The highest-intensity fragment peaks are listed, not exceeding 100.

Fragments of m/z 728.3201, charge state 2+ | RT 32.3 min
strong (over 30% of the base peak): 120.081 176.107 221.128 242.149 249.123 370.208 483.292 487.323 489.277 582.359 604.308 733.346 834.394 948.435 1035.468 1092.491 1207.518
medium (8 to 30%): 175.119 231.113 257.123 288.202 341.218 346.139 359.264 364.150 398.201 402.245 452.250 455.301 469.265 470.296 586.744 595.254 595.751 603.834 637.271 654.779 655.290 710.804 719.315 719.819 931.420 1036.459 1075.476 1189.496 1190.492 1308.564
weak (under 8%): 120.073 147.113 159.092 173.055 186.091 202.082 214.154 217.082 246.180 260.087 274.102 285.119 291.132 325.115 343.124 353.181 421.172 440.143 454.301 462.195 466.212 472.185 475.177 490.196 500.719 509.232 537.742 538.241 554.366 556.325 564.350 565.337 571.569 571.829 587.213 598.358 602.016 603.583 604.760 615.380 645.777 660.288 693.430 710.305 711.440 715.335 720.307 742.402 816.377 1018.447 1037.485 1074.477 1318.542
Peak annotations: y(1) = 175.12, y(2) = 288.20, y(3) = 402.25, y(4) = 489.28, y(5) = 604.31, y(6) = 733.35, y(7) = 834.39, y(8) = 948.44, y(9) = 1035.47, y(10) = 1092.49, y(11) = 1207.52, y(12) = 1308.56, y(12)(2+) = 654.78, b(2) = 249.12, b(3) = 364.15, b(4) = 421.17, y(6)-H2O = 715.34, y(7)-H2O = 816.38, y(8)-NH3(2+) = 466.21, y(9)-NH3 = 1018.45, y(9)-H2O(2+) = 509.23, y(10)-H2O = 1074.48, y(10)-H2O(2+) = 537.74, y(10)-NH3(2+) = 538.24, y(11)-H2O = 1189.50, y(11)-NH3 = 1190.49, y(11)-H2O(2+) = 595.25, y(11)-NH3(2+) = 595.75, y(12)-H2O(2+) = 645.78, b(2)-H2O = 231.11, b(3)-H2O = 346.14, b(5)-H2O = 490.20, a(2) = 221.13, parent-H2O(2+) = 719.32, internal DG = 173.06, internal SN = 202.08, internal TD = 217.08, internal DGS = 260.09, internal TDG = 274.10, immonium F = 120.08, parent-H2O(2+) isotope = 719.82
Rank 1: FTDGSNTEDSNLR, probability 99%
PTMs: none; Chemical formula: C58H90N18O26; Calculated mass: 1454.6274 Da; Mass error: -1.2 ppm; Species: Homo sapiens; Stretches of unproven order: none

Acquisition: The sample material stems from Homo sapiens. MS/MS fragmentation: HCD.